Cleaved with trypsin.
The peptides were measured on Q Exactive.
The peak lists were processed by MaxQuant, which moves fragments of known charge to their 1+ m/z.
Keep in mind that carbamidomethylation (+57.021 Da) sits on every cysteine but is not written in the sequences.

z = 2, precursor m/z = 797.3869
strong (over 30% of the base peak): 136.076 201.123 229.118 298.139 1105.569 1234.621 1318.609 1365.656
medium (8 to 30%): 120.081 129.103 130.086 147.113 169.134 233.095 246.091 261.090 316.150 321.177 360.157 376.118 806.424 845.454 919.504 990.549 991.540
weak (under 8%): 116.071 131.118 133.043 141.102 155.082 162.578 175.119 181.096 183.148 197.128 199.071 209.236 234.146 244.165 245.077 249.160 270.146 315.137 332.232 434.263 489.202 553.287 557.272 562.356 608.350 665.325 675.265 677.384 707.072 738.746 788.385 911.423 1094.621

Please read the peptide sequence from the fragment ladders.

The 2+ precursor ion, m/z 797.3869, has neutral mass 1592.759 Da.

Here is the y series, read from the C-terminus and starting from water plus a proton (19.018):
y1 147.113: +128.095 = K
y2 234.146: +87.033 = S
y3 321.177: +87.031 = S
y4 434.263: +113.086 = L/I
y5 562.356: +128.093 = K
y6 677.384: +115.028 = D
y7 806.424: +129.040 = E
y8 919.504: +113.080 = L/I
y9 990.549: +71.045 = A
y10 1105.569: +115.020 = D
y11 1234.621: +129.052 = E
y12 1365.656: +131.035 = M
End of the y ladder to MH+: 228.11 = tentatively D + L/I, or E + V, or M + P, order unknown

b series | from N-terminus | start H+ (1.007):
b2 229.118: +228.111 = tentatively D + L/I, or E + V, or M + P, order unknown
b3 360.157: +131.039 = M
b4 489.202: +129.045 = E
b ion 675.265: +186.063 = tentatively W, or A + D, or E + G, order unknown

These singly charged ions give only part of the sequence: <gap 228.111>MEDALEDKLSSK. Mass does not tell L from I, so L stands for either.

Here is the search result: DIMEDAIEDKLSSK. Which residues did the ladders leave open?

228.111: DI, 228.111 by calculation
The peptide's calculated mass is 1592.760 Da.

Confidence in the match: 99%
Annotation:
mz,ion
201.123,a2
1365.656,y12
229.118,b2
1105.569,y10
1234.621,y11
806.424,y7
129.103,y1-H2O
919.504,y8
261.090,internal ME
376.118,internal MED
147.113,y1
990.549,y9
321.177,y3
360.157,b3
233.095,internal ME-CO
130.086,y1-NH3
562.356,y5
234.146,y2
675.265,b6
677.384,y6
553.287,y10²⁺
788.385,p-H2O²⁺
434.263,y4
489.202,b4
245.077,internal ED